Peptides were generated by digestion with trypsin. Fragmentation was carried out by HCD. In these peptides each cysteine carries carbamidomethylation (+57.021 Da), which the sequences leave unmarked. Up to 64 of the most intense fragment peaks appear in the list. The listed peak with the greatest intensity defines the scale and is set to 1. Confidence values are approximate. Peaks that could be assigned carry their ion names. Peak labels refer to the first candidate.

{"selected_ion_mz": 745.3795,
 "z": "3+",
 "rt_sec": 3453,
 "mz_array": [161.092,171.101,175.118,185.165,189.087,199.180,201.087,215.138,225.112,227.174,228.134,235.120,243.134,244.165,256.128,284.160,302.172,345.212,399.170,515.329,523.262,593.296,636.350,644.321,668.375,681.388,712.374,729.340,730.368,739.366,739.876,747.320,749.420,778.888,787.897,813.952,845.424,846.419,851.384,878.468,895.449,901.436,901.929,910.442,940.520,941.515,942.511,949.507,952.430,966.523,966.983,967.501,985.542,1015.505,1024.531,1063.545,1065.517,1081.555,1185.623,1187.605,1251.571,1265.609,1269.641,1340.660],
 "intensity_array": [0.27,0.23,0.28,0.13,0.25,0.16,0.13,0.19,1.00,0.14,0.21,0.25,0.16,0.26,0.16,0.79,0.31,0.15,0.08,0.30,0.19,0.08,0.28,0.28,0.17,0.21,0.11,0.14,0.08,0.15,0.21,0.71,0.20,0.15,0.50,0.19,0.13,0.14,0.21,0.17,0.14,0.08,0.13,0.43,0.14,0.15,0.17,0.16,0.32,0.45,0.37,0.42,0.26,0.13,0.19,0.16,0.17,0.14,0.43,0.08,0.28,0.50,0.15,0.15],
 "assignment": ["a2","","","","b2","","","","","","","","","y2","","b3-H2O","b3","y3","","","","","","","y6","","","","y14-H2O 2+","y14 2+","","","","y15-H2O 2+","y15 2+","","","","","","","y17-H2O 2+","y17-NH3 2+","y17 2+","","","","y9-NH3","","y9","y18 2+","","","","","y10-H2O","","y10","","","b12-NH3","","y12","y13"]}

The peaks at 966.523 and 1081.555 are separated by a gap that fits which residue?
Gap of 115.032 observed, consistent with residue mass 115.027 for asparagine (N) with deamidation.

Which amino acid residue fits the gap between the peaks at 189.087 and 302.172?
The gap comes to 113.085. The residue that fits is leucine or isoleucine (L/I), residue mass 113.084.

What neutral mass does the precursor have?
2233.117 Da. Working: subtract the proton mass 1.00728 from the m/z, then multiply by 3.

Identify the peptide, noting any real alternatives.
1) TSLIMNPHASTN[Deamidated]GQLSVHTPK, secure

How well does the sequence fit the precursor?
The calculated m/z comes out at 745.3793, for an error of +0.2 ppm.

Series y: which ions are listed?
y2, y3, y6, y9, y10, y12, y13, y14, y15, y17 and y18.